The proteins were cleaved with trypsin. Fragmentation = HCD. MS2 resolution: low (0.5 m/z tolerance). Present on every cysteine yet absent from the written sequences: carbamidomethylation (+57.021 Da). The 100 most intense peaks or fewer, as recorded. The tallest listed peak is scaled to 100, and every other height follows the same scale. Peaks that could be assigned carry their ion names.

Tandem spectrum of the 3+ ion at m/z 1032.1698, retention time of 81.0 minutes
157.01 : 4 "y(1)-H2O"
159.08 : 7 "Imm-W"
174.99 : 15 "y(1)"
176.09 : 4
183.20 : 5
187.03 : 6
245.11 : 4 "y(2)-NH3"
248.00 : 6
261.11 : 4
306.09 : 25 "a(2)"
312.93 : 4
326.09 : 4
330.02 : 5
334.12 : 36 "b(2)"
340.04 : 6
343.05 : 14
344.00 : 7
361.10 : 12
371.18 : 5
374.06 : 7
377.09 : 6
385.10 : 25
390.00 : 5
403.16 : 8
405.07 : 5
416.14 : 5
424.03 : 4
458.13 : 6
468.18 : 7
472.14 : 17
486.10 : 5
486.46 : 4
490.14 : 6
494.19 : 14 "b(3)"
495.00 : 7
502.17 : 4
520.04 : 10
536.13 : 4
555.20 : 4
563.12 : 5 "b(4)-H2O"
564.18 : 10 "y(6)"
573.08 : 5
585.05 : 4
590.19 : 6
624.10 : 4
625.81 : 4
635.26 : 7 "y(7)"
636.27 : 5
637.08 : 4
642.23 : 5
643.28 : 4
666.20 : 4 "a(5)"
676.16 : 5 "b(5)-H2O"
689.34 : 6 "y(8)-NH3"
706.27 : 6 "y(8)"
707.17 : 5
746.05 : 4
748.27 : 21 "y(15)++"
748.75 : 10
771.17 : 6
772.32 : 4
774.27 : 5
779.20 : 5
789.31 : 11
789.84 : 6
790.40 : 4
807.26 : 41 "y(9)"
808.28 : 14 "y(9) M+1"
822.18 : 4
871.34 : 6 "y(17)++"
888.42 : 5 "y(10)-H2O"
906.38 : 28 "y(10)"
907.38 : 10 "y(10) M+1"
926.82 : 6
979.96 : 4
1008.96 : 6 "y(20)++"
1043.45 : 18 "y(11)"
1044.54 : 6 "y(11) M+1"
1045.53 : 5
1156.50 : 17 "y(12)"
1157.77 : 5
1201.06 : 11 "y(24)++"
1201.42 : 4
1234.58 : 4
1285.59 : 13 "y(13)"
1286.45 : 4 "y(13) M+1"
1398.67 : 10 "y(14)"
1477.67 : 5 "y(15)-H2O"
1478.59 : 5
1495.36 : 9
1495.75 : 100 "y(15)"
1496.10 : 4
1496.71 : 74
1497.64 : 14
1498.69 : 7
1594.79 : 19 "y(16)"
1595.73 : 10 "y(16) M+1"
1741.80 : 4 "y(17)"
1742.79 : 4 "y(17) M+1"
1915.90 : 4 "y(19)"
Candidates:
* FWCSLPTADTSSFVPLELHVTAASSGASR (99%)
Elemental formula: C137H208N36O44S | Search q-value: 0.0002